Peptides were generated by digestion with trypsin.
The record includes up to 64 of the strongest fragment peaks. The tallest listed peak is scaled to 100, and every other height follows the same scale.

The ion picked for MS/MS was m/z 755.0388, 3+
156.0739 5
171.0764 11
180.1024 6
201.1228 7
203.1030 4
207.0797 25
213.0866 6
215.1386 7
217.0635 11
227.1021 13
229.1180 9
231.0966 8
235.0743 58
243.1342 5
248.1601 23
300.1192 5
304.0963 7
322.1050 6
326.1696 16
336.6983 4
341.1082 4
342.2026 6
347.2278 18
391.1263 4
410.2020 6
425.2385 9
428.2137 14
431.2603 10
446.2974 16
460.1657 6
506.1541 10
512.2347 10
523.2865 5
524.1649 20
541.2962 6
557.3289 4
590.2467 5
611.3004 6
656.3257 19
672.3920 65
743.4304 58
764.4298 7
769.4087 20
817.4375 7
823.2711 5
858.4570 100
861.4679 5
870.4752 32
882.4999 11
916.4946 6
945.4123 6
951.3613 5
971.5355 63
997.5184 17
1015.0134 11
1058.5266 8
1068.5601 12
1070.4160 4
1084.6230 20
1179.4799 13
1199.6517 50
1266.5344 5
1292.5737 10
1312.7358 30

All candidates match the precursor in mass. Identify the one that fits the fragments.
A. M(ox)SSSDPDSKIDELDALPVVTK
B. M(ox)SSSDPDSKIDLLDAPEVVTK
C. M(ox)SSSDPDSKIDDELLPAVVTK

Result: B, M(ox)SSSDPDSKIDLLDAPEVVTK.

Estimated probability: 99%
Peak labels:
858.4570: y8
672.3920: y6
971.5355: y9
235.0743: b2
743.4304: y7
1199.6517: y11
870.4752: y16 2+
1312.7358: y12
207.0797: a2
248.1601: y2
524.1649: b5
1084.6230: y10
656.3257: int PDSKID
347.2278: y3
326.1696: int PEV
446.2974: y4
428.2137: int PDSK
227.1021: int PE
1179.4799: b11
1015.0134: y19 2+
217.0635: b2-H2O
171.0764: b2-CH4SO
1292.5737: b12
506.1541: b5-H2O
229.1180: int ID
425.2385: int PEVV
1058.5266: y20 2+
215.1386: y4-NH3 2+
201.1228: int VT
304.0963: b3-H2O
764.4298: y14 2+
541.2962: int PDSKI
460.1657: b5-CH4SO
322.1050: b3
213.0866: int DP
342.2026: int IDL
590.2467: b11 2+
823.2711: b8
951.3613: b9
861.4679: y16-H2O 2+
300.1192: int SDP
336.6983: y6 2+
557.3289: y5-H2O
391.1263: b4-H2O